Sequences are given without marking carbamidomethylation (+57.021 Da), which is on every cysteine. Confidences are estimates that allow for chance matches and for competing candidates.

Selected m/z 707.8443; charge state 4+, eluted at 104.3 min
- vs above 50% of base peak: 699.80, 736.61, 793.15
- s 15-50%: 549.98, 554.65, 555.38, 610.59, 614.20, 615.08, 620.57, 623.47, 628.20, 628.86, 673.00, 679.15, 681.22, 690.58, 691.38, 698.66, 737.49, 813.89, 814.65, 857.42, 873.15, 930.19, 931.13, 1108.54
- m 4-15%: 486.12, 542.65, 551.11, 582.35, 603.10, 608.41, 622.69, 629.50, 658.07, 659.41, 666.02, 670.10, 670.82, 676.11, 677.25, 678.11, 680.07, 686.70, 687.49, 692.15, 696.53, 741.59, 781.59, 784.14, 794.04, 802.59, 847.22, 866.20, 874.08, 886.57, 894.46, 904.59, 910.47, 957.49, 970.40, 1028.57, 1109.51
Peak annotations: y13(2+) at 736.61; y14(2+) +L at 793.15; y15(2+) +C at 873.15; y16(2+) +N at 930.19; b8 at 857.42; b9 +I at 970.40; b15(2+) at 866.20; b16(2+) +G at 894.46; y12(2+) or b12(2+) at 679.15
Candidates:
* ILHSYGADINCLDEEGLTPLHYAAR, probability 0.90
Backbone bonds with an ion: 7 of 24; Species: Magallana gigas

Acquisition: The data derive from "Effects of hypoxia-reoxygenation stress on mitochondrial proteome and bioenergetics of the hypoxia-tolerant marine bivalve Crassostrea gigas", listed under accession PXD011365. Organism: Magallana gigas. Sample conditions: material: gill mitochondria; extract: phosphoprotein-enriched mitochondrial proteins. Protein cleavage by trypsin. Ion dissociation was performed by CID. Fragment m/z values are accurate only to about 0.5.